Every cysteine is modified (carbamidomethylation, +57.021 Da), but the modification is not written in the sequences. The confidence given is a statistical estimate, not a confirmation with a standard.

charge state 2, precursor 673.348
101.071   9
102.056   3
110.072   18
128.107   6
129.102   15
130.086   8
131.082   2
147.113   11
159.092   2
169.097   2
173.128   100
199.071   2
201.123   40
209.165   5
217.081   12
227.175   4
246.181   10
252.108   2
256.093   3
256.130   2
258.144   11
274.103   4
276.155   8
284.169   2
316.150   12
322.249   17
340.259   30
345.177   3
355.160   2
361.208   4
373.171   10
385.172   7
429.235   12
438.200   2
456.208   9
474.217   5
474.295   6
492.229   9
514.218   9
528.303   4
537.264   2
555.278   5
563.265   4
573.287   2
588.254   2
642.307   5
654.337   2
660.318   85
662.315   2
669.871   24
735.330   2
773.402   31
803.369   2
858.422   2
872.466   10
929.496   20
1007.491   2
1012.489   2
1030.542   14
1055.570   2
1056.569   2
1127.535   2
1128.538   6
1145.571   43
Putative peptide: TVDTGVIPASEEK - 99%
PTMs: none
Calculated monoisotopic mass: 1344.6773 Da
Backbone bonds with an ion: 10 of 12
Species: Homo sapiens
What each peak is: immonium E at 102.056, y1-H2O at 129.102, y1-NH3 at 130.086, y1 at 147.113, internal-PA at 169.097, a2 at 173.128, internal-DT-H2O at 199.071, b2 at 201.123, internal-DT at 217.081, internal-DTG-H2O at 256.093, internal-PAS at 256.130, y2-H2O at 258.144, internal-DTG at 274.103, y2 at 276.155, b3 at 316.150, internal-VDTG at 373.171, internal-PASE at 385.172, b5-H2O at 456.208, b5 at 474.217, y4 at 492.229, b6-H2O at 555.278, y5 at 563.265, b6 at 573.287, y6-H2O at 642.307, y6 at 660.318, y7 at 773.402, y8 at 872.466, y9 at 929.496, y10 at 1030.542, y11-NH3 at 1128.538, y11 at 1145.571

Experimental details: Species of origin: Homo sapiens. Sample conditions: method: Q Exactive, LC-MS/MS. The experiment used HCD for fragmentation.